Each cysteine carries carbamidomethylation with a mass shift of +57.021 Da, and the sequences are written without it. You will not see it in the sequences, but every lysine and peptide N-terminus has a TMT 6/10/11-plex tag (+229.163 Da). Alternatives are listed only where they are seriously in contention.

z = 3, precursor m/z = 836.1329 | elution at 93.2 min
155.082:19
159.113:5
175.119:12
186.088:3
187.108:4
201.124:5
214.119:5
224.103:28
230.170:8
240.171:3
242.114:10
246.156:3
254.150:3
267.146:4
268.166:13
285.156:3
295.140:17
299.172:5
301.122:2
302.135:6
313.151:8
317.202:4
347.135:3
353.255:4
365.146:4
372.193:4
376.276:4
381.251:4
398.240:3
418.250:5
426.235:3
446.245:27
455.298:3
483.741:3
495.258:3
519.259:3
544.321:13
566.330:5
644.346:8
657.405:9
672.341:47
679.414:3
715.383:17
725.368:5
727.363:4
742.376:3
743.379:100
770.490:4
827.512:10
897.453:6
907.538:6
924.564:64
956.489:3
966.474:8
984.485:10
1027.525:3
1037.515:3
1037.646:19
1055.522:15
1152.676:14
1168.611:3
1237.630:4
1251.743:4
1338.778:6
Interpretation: SEPEAPGSALSVDLPGLLGQLAR, near certain, 99%
Modifications: only the fixed ones; Chemical formula: C107[13C]4H185N28[15N]O36; Monoisotopic mass: 2505.3642 Da; Matched intensity: 87%; Cleavages seen: 18 of 22; Protein match: Extended synaptotagmin-2 (Esyt2, Q3TZZ7); Location: 20-42
Peak annotations:
b_5	743.38
y_9	924.56
b_4	672.34
int PGS-H2O	224.10
b_2	446.25
int PG	155.08
y_10	1037.65
a_5	715.38
b_9	1055.52
y_11	1152.68
y_5	544.32
int LPG	268.17
y_1	175.12
y_8	827.51
int PGS	242.11
b_8	984.49
y_6	657.41
intact tag	230.17
int APGS	313.15
a_4	644.35
b_8-H2O	966.47
int SVD	302.14
b_7	897.45
y_9-NH3	907.54
y_13	1338.78
b_5-H2O	725.37
a_2	418.25
int SV-CO	159.11
int LGQ	299.17
int PGLLGQ	566.33
int LS	201.12
b_1	317.20
b_11-H2O	1237.63
int SV	187.11
int LPGL	381.25
y_12	1251.74
y_7	770.49
y_2	246.16
int GQ	186.09
b_9-H2O	1037.52
a_9	1027.53
int PGSAL	426.24
a_8	956.49
b_10	1168.61

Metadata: Organism of origin: Mus musculus. The sample: material: skeletal muscle. Digestion enzyme: trypsin. Recorded on Q Exactive HF.